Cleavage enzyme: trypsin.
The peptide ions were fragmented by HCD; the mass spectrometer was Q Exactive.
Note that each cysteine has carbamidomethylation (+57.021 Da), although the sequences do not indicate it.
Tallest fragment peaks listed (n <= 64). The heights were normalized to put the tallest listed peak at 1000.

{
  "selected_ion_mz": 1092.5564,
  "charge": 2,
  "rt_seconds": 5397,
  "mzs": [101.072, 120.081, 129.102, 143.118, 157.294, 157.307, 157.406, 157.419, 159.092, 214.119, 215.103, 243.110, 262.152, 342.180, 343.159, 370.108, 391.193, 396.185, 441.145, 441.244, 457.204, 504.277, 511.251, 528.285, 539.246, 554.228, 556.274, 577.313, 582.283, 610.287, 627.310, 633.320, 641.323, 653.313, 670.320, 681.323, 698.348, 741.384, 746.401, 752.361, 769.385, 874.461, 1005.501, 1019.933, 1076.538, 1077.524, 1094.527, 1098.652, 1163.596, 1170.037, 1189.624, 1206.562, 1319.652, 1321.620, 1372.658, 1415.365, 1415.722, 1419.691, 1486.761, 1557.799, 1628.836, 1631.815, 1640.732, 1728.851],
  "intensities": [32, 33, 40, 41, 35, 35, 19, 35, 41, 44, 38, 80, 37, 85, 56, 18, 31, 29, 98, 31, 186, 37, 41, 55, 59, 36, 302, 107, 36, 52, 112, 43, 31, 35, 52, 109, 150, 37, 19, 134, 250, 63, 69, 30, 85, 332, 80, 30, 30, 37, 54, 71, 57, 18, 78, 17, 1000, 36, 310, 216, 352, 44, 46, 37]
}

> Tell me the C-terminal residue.
R, that is, arginine.

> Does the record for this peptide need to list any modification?
Negative.

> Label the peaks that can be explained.
262.152 y2 +SR, 391.193 y3 +E, 504.277 y4 +L, 633.320 y5 +E, 746.401 y6 +L, 874.461 y8 +GA, 1005.501 y9 +M, 1076.538 y10 +A, 1189.624 y11 +L, 1415.722 y13 +PE, 1486.761 y14 +A, 1557.799 y15 +A, 1628.836 y16 +A, 215.103 b2 +DV, 343.159 b3 +Q, 457.204 b4 +N, 556.274 b5 +V, 627.310 b6 +A, 698.348 b7 +A, 769.385 b8 +A, 539.246 b5-NH3, 610.287 b6-NH3, 681.323 b7-NH3, 752.361 b8-NH3, 741.384 a8, 214.119 int(NV), 243.110 int(QN), 342.180 int(VQN), 441.244 int(VQNV), 101.072 imm Q

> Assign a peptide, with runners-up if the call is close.
DVQNVAAAPELAMGALELESR
Probability correct: 0.99
Alternatives: none close